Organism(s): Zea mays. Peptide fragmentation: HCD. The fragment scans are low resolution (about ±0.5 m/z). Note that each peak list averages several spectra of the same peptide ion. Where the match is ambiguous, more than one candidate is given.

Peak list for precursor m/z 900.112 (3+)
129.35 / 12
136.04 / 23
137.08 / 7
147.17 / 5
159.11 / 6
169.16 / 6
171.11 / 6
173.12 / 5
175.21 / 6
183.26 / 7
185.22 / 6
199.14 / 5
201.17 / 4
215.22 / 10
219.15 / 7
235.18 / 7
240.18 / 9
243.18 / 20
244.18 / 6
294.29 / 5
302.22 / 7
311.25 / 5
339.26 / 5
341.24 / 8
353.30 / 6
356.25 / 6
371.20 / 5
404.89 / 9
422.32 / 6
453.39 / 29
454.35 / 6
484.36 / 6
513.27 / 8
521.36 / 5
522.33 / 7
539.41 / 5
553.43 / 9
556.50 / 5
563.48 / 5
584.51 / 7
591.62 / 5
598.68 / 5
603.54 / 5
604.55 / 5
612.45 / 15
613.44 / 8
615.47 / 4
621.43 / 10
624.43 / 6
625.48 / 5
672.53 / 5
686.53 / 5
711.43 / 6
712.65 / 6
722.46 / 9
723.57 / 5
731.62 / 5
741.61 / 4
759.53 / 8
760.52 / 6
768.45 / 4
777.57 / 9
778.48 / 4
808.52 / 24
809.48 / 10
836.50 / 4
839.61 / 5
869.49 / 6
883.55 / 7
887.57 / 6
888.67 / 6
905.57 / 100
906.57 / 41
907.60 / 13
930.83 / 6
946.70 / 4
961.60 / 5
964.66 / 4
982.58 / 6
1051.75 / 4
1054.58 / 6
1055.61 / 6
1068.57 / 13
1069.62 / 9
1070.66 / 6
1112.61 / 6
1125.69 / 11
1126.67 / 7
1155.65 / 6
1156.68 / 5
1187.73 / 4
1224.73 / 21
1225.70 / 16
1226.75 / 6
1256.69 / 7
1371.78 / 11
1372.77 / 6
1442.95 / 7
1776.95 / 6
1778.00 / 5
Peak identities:
- 136.04: Imm-Y
- 147.17: y1
- 215.22: a2
- 243.18: b2
- 294.29: y2
- 404.89: y7 2+
- 453.39: y8 2+
- 553.43: y4
- 563.48: b10 2+
- 624.43: y5
- 686.53: b12 2+
- 711.43: y6
- 808.52: y7
- 809.48: y7 13C
- 905.57: y8
- 906.57: y8 13C
- 1054.58: b9
- 1068.57: y9
- 1069.62: y9 13C
- 1125.69: b10
- 1126.67: b10 13C
- 1155.65: y10
- 1156.68: y10 13C
- 1224.73: b11
- 1225.70: b11 13C
- 1256.69: y11
- 1371.78: b12
- 1372.77: b12 13C
- 1442.95: b13
Best match: IELFTPHSEAVFATSYPPSAC[+57.0215]VFK, 0.98
Mods: carbamidomethylation on C21
Elemental formula: C126H184N28O36S
Share of listed intensity explained: 49%